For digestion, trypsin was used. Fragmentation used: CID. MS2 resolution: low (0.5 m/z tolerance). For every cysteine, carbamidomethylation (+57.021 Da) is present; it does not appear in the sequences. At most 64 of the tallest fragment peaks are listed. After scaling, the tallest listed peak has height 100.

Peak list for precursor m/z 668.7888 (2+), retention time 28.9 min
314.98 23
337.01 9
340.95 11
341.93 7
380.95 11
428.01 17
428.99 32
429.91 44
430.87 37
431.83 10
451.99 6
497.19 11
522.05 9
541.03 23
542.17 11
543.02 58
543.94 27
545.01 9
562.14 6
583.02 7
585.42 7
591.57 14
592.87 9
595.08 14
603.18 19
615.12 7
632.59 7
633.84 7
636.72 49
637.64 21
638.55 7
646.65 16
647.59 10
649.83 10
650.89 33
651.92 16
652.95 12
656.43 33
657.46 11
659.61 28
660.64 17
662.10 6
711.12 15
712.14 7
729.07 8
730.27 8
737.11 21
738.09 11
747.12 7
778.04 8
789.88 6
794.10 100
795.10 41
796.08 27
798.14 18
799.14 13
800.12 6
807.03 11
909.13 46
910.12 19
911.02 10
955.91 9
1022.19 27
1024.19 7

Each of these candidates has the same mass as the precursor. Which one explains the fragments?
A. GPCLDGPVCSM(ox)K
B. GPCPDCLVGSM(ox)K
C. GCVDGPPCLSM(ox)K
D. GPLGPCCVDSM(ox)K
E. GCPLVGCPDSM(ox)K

A, which is GPCLDGPVCSM(ox)K. Series b and y, matched ions: 12 for A, 6 for B, 3 for C, 4 for D and 7 for E.

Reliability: 99%
Assigned peaks: b3 at 314.98; y3 at 380.95; b4 at 428.01; y4 at 541.03; y4+i at 542.17; b5 at 543.02; b5+i at 543.94; y10^2 at 591.57; precursor-H2O^2 at 659.61; y6 at 737.11; y6+i at 738.09; b8-H2O at 778.04; y7 at 794.10; y7+i at 795.10; y8 at 909.13; y8+i at 910.12; y9 at 1022.19